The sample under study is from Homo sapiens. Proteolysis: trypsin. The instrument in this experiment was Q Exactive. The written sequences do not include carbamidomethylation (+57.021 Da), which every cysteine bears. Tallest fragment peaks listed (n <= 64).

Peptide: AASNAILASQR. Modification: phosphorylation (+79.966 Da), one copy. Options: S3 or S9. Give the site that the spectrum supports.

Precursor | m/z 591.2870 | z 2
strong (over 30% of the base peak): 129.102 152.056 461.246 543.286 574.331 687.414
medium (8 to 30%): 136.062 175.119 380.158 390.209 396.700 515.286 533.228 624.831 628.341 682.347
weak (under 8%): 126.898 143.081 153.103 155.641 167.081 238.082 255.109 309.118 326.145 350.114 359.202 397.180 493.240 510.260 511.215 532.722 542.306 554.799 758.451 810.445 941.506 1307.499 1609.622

The peptide is AAS[+79.9663]NAILASQR; the site is S3. Ion(s) y4 at 461.246, y5 at 574.331 and y6 at 687.414: match for S3, no match for S9.

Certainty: very high
Assigned peaks:
y5	574.331
y6	687.414
y4	461.246
y3	390.209
y1	175.119
y7	758.451
b4-H3PO4	326.145
b5-H3PO4	397.180
b2	143.081